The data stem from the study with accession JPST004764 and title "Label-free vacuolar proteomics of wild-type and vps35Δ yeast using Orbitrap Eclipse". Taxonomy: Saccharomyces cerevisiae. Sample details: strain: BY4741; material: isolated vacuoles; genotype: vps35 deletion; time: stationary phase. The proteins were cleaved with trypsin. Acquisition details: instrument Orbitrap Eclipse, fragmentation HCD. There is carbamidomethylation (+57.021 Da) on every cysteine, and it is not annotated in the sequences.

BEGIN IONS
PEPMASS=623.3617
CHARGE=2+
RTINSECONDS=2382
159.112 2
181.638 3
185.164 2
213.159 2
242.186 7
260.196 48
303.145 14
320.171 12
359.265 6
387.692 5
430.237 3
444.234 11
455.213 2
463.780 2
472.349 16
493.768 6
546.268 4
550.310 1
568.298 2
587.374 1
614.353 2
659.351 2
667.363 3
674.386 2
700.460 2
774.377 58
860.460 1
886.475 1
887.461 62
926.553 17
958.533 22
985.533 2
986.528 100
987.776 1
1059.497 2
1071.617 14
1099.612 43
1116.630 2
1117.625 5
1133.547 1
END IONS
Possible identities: {"YRPELDLVLK": "firm"}
Mods: none
Molecular formula: C58H96N14O16
Calculated monoisotopic mass: 1244.7129 Da
Error: -3.2 ppm
Matched intensity: 95%
Protein's organism: Saccharomyces cerevisiae
Residues whose order the peaks leave open: Y1-R2, P3-E4
Peak annotations:
185.164: int LV-CO
213.159: int LV
242.186: y2-H2O
260.196: y2
303.145: b2-NH3
320.171: b2
359.265: y3
387.692: b6++
444.234: b7++
455.213: int PELD
463.780: y8++
472.349: y4
493.768: b8++
546.268: b4
550.310: b9++
568.298: int PELDL
587.374: y5
614.353: p-H2O++
659.351: b5
667.363: int PELDLV
700.460: y6
774.377: b6
887.461: b7
926.553: y8
958.533: a8
986.528: b8
1071.617: a9
1099.612: b9